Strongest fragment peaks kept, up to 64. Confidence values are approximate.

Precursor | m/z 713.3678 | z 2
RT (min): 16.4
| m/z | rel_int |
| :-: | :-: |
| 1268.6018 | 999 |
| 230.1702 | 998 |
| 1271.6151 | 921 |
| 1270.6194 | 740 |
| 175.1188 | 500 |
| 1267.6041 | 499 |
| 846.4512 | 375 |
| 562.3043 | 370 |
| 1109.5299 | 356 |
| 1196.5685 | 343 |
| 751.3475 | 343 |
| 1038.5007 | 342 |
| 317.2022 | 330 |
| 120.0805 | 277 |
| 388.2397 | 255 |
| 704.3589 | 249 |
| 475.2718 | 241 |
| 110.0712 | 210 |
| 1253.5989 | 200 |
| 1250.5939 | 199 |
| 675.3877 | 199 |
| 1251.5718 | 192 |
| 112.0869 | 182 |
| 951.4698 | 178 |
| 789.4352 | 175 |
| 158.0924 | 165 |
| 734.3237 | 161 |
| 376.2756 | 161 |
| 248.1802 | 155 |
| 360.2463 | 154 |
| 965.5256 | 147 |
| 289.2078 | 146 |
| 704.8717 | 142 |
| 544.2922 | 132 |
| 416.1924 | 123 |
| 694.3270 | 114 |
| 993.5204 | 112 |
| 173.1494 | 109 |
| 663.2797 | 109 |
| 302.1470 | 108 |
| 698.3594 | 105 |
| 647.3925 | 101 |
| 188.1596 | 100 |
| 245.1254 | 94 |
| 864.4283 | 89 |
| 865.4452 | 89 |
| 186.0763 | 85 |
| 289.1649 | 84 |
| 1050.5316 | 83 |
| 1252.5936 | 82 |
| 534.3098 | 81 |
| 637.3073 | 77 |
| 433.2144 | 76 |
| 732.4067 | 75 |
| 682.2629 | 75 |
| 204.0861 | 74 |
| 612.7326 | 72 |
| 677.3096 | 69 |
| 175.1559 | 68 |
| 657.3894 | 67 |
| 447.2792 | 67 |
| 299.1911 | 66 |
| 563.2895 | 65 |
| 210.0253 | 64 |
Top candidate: [+229.1629]-SASSLGGGFGGGSR
How sure: high
Modified residues: a TMT 6/10/11-plex tag on the N-terminus; Elemental formula: C56[13C]4H97N18[15N]O21; Precursor error: -0.0 ppm; Cleavages seen: 11 of 13; Protein match: Keratin, type I cytoskeletal 9 (KRT9, P35527); Residues: 82-95; Protein's organism: Homo sapiens; Peptide ends: one end was not made by the enzyme; Residues the ladder does not order: G11-S13
Peak annotations:
m/z 175.12: y1
m/z 433.21: y5
m/z 637.31: y7
m/z 694.33: y8
m/z 751.35: y9
m/z 864.43: y10
m/z 951.47: y11
m/z 1038.50: y12
m/z 1109.53: y13
m/z 317.20: b1
m/z 388.24: b2
m/z 475.27: b3
m/z 562.30: b4
m/z 675.39: b5
m/z 732.41: b6
m/z 789.44: b7
m/z 846.45: b8
m/z 993.52: b9
m/z 1050.53: b10
m/z 158.09: y1-NH3
m/z 245.13: y2-NH3
m/z 302.15: y3-NH3
m/z 416.19: y5-NH3
m/z 734.32: y9-NH3
m/z 544.29: b4-H2O
m/z 289.21: a1
m/z 360.25: a2
m/z 447.28: a3
m/z 534.31: a4
m/z 647.39: a5
m/z 965.53: a9
m/z 704.36: precursor-H2O++
m/z 112.09: imm R-NH3
m/z 120.08: imm F
m/z 230.17: intact tag

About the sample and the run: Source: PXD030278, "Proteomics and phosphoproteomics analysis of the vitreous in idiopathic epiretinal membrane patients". Organism of origin: Homo sapiens. Sample conditions: material: vitreous humor. Protein cleavage by trypsin. How were the spectra acquired? On Orbitrap Exploris 480, using HCD.